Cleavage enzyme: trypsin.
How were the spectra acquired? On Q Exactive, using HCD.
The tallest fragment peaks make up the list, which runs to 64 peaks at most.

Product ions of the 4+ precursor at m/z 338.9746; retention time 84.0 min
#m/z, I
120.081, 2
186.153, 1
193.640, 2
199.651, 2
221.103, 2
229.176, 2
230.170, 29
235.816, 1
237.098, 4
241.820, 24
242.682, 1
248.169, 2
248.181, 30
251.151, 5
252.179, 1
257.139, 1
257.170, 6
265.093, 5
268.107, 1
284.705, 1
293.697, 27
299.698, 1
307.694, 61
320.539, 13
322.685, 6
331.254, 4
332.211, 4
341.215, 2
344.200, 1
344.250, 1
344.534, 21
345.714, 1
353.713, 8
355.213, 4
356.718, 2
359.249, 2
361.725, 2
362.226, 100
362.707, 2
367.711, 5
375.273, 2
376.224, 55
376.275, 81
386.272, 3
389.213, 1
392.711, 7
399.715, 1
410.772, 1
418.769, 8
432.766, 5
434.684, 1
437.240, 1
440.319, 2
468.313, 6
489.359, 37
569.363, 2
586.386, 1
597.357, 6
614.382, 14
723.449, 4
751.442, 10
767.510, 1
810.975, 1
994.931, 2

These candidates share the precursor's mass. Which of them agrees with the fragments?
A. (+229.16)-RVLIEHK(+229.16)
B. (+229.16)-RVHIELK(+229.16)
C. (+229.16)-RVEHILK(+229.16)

C, that is, (+229.16)-RVEHILK(+229.16). How many b and y ions match? 4 for A, 5 for B and 10 for C.

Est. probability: 95%
Ion assignments:
- y1, 376.275
- y2, 489.359
- b1, 386.272
- b1^2, 193.640
- b3, 614.382
- b3^2, 307.694
- b4, 751.442
- b4^2, 376.224
- b4^3, 251.151
- b5^2, 432.766
- y1-17, 359.249
- b2-17, 468.313
- b3-17, 597.357
- b4-17^2, 367.711
- a3, 586.386
- a4, 723.449
- whole tag, 230.170